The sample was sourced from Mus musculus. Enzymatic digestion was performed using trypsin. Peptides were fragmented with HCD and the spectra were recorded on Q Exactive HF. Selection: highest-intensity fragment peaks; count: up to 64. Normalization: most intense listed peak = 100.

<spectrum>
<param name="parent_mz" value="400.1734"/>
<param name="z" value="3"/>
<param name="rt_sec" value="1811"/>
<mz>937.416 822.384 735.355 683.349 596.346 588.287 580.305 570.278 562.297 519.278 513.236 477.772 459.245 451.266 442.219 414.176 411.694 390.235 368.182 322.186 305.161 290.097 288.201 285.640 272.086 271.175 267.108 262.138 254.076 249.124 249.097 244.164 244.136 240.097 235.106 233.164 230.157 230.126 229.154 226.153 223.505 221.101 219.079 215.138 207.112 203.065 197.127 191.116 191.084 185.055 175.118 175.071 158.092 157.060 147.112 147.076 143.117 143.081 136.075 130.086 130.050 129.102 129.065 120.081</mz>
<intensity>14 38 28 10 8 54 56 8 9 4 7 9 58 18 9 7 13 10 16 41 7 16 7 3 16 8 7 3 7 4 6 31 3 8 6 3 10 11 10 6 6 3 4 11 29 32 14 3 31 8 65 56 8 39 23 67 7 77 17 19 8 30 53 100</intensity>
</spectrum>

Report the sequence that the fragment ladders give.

A neutral mass of 1197.498 Da follows from the precursor at m/z 400.1734 with charge 3+.

y ions read from the C-terminal end; the starting point is water plus a proton (19.018):
y1 175.118: +156.100 = R
y2 322.186: +147.068 = F
y3 459.245: +137.059 = H
y4 588.287: +129.042 = E
y5 735.355: +147.068 = F
y6 822.384: +87.029 = S
y7 937.416: +115.032 = D
Mass difference, last y ion to MH+: 261.09 = tentatively C(+57.02) + T, or M(+15.99) + N, order unknown

These singly charged ions give only part of the sequence: [gap 261.09]DSFEHFR.

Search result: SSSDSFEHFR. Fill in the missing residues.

Gap 261.09 -> SSS (261.096)
The whole peptide comes to 1197.505 Da, against 1197.498 measured.

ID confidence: 99%
Peak identities:
y1 175.118
y2 322.186
y3 459.245
y3(2+) 230.126
y4 588.287
y5 735.355
y5(2+) 368.182
y6 822.384
y6(2+) 411.694
y7 937.416
b2 175.071
y1-NH3 158.092
y2-NH3 305.161
y3-NH3 442.219
y4-H2O 570.278
y4-H2O(2+) 285.640
b2-H2O 157.060
a2 147.076
int. SD-H2O 185.055
int. SD 203.065
int. SF-CO 207.112
int. SF 235.106
int. EH-H2O 249.097
int. EH 267.108
int. SSD-H2O 272.086
int. SSD 290.097
int. FEH 414.176
imm(F) 120.081